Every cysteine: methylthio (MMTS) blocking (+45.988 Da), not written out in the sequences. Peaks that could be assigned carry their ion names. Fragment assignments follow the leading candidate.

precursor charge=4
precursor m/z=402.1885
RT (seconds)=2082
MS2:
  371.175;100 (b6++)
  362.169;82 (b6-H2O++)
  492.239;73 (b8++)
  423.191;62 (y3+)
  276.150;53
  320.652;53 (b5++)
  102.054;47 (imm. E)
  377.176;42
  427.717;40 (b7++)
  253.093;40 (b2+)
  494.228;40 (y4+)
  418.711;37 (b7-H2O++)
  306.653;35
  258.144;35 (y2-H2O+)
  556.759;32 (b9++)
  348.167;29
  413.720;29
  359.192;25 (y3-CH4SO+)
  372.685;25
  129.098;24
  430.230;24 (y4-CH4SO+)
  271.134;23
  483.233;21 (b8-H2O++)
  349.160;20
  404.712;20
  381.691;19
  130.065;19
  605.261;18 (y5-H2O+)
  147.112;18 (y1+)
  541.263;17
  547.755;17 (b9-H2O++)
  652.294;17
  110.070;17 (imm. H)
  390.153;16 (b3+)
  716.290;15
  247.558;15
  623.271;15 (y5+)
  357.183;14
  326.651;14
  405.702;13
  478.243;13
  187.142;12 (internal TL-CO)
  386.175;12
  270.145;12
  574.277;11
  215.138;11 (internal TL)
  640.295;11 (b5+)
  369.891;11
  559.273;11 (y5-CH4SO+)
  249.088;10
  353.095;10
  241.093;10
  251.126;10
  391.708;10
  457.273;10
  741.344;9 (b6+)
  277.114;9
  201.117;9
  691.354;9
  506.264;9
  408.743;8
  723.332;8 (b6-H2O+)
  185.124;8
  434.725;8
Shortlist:
* DHHLHTLEEAM[+15.9949]EK - 99%
Error: -0.3 ppm | Explained intensity: 58% | Bonds covered: 9 of 12 | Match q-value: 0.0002 | Protein: F-BAR domain-containing protein (HPBE_LOCUS9834, A0A3P7ZEG5) | Taxon: Heligmosomoides polygyrus

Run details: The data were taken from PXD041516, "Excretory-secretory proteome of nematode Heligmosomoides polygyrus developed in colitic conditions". The origin of the sample is Heligmosomoides polygyrus bakeri. Sample details: material: excretory-secretory products; time: L4 stage (6 days post infection). Digestion was done with trypsin. Spectrometer: LTQ Orbitrap Elite.